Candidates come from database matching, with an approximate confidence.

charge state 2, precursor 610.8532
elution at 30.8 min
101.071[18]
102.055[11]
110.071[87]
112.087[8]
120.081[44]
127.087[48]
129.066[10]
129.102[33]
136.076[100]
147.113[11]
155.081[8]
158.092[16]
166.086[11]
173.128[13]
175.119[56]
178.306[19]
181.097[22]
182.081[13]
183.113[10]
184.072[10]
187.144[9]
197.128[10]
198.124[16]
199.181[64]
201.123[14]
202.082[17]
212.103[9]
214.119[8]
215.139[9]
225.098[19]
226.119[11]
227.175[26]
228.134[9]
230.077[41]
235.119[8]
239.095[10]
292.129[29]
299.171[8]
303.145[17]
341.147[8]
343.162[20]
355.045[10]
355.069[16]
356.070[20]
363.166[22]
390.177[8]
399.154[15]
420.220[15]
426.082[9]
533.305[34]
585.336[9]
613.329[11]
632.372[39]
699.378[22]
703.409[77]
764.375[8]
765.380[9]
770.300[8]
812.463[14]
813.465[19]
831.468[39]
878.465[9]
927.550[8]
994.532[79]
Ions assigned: 101.071 = immonium Q, 112.087 = immonium R-NH3, 136.076 = immonium Y, 158.092 = y1-NH3, 175.119 = y1, 199.181 = a2, 227.175 = b2, 299.171 = internal QAV, 363.166 = internal YQA, 420.220 = y4, 533.305 = y5, 632.372 = y6, 703.409 = y7, 813.465 = y8-H2O, 831.468 = y8, 994.532 = y9
Match: IIYQAVITSGR [99%]
PTMs: none; Calculated mass: 1219.6925 Da; Error: -0.5 ppm; Bond coverage: 7 of 10; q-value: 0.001

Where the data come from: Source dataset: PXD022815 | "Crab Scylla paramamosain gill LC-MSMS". This sample is of Scylla paramamosain origin. Proteolysis: trypsin. Instrument = Orbitrap Fusion Lumos; fragmentation = HCD.